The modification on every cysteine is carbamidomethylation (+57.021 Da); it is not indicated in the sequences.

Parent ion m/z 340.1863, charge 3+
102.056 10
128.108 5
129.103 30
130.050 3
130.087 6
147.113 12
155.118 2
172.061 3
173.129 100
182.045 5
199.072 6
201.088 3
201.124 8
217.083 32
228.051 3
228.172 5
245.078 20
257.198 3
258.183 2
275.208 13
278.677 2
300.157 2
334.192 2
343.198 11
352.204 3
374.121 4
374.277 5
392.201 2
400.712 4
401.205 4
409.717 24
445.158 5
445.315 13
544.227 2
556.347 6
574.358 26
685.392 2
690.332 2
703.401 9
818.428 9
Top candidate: SLN[Deamidated]EEAVKK 0.99
Explained intensity: 91%; Source protein: Alpha-2-macroglobulin (A2M, P01023); Location: 1169-1177; Species: Homo sapiens
Annotation: 102.056 (immonium E) | 129.103 (y1-H2O) | 130.087 (y1-NH3) | 147.113 (y1) | 173.129 (a2) | 201.088 (int EA) | 201.124 (b2) | 217.083 (int N[Deamidated]E-CO) | 228.172 (int VK) | 245.078 (int N[Deamidated]E) | 257.198 (y2-H2O) | 258.183 (y2-NH3) | 275.208 (y2) | 278.677 (y5-H2O^2+) | 300.157 (int EAV) | 343.198 (y6-H2O^2+) | 352.204 (y6^2+) | 374.121 (int N[Deamidated]EE) | 374.277 (y3) | 400.712 (y7-H2O^2+) | 401.205 (y7-NH3^2+) | 409.717 (y7^2+) | 445.158 (int N[Deamidated]EEA) | 445.315 (y4) | 556.347 (y5-H2O) | 574.358 (y5) | 685.392 (y6-H2O) | 703.401 (y6) | 818.428 (y7)

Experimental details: The sample under study is from Homo sapiens. The sample: material: blood plasma; clinical group: obesity; extract: undepleted plasma digest. Digestion: trypsin. Fragmentation technique: HCD.